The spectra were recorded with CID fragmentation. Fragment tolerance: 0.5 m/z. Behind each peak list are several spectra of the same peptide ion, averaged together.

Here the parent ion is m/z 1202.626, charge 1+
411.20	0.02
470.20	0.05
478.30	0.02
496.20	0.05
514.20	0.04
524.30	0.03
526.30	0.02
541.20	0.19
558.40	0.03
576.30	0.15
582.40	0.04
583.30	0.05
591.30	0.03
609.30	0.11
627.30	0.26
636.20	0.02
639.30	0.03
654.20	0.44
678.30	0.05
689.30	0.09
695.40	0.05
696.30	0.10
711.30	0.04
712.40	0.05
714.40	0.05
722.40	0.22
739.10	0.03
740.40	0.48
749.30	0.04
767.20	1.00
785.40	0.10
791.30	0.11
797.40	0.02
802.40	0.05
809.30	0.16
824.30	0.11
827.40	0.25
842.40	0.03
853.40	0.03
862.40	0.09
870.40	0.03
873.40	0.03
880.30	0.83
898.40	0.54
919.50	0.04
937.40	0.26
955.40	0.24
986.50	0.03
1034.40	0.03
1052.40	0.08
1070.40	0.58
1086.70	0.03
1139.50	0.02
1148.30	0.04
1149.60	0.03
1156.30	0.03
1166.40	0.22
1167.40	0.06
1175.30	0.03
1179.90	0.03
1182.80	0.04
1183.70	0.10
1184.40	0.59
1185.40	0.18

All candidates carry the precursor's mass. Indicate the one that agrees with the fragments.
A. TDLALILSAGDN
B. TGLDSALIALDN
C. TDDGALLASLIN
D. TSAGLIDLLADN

It is A, TDLALILSAGDN.

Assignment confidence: very high
Annotated peaks: 576.30 = y6, 609.30 = b6-H2O, 627.30 = b6, 689.30 = y7, 722.40 = b7-H2O, 740.40 = b7, 802.40 = y8, 809.30 = b8-H2O, 827.40 = b8, 873.40 = y9, 880.30 = b9-H2O, 898.40 = b9, 937.40 = b10-H2O, 955.40 = b10, 986.50 = y10, 1052.40 = b11-H2O, 1070.40 = b11, 1184.40 = p-H2O